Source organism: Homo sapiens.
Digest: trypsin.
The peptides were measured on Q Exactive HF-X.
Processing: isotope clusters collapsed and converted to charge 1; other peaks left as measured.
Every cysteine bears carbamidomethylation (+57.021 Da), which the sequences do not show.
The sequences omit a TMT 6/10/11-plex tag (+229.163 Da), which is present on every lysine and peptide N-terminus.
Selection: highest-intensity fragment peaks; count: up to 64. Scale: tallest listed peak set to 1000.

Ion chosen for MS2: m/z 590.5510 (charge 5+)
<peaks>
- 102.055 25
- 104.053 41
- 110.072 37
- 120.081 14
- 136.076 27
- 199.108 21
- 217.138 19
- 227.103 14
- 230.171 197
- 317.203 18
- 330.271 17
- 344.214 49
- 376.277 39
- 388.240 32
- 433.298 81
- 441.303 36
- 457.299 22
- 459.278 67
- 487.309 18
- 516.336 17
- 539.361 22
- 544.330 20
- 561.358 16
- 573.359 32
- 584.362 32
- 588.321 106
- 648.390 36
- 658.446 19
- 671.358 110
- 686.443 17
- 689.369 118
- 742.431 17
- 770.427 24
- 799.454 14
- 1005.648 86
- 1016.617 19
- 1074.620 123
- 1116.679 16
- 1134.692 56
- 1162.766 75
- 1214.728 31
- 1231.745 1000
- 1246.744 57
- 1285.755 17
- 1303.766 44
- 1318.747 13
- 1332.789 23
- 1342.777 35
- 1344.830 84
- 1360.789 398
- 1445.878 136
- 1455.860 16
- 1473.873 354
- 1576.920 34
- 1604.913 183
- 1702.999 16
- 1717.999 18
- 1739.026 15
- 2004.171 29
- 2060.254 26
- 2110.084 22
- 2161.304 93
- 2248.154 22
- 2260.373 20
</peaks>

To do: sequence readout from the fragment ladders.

Neutral precursor mass: 2947.719 Da, from m/z 590.5510 at charge 5+.

The y-ion series, read from the C-terminus, with a start of 19.018 (water plus a proton):
y1 376.277: +357.259 = K(+229.16)
y2 433.298: +57.021 = G
y3 561.358: +128.060 = Q
y4 648.390: +87.032 = S
y5 1005.648: +357.258 = K(+229.16)
y6 1134.692: +129.044 = E
y7 1231.745: +97.053 = P
y8 1344.830: +113.085 = L/I
y? 1702.999: +358.169 = an open gap
y? 2060.254: +357.255 = K(+229.16)
y? 2161.304: +101.050 = T
y? 2260.373: +99.069 = V
Beyond the last y ion, up to the whole peptide (MH+): 688.35 = an open gap

b series from the N-terminal end, starting value H+ (1.007):
b1 317.203: +316.196 = S with the terminal +229.16
b2 388.240: +71.037 = A
b3 459.278: +71.038 = A
b4 588.321: +129.043 = E
b5 689.369: +101.048 = T
b? 1246.744: +557.375 = an open gap
b? 1303.766: +57.022 = G
b? 1360.789: +57.023 = G
b? 1473.873: +113.084 = L/I
b? 1604.913: +131.040 = M
b? 1717.999: +113.086 = L/I

So the match is SAAETVTKGGIMLPEKSQGK, and its mass works out to 2947.719 Da. The steps do not tell L from I, so the letters chosen there are not shown by the ladders.

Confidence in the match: confident
Peaks accounted for: 102.055 -> immonium E, 104.053 -> immonium M, 199.108 -> PE-CO internal, 227.103 -> PE internal, 230.171 -> tag ion, 317.203 -> b1, 376.277 -> y1, 388.240 -> b2, 433.298 -> y2, 459.278 -> b3, 487.309 -> EK internal, 516.336 -> TKG internal, 544.330 -> y3-NH3, 561.358 -> y3, 573.359 -> KSQ internal, 584.362 -> PEK internal, 588.321 -> b4, 648.390 -> y4, 671.358 -> b5-H2O, 689.369 -> b5, 770.427 -> b6-H2O, 799.454 -> PEKSQ internal, 1005.648 -> y5, 1116.679 -> y6-H2O, 1134.692 -> y6, 1214.728 -> y7-NH3, 1231.745 -> y7, 1246.744 -> b8, 1285.755 -> b9-H2O, 1303.766 -> b9, 1332.789 -> a10, 1342.777 -> b10-H2O, 1344.830 -> y8, 1360.789 -> b10, 1445.878 -> a11, 1455.860 -> b11-H2O, 1473.873 -> b11, 1576.920 -> a12, 1604.913 -> b12, 1702.999 -> y12, 1717.999 -> b13, 2060.254 -> y13, 2161.304 -> y14, 2260.373 -> y15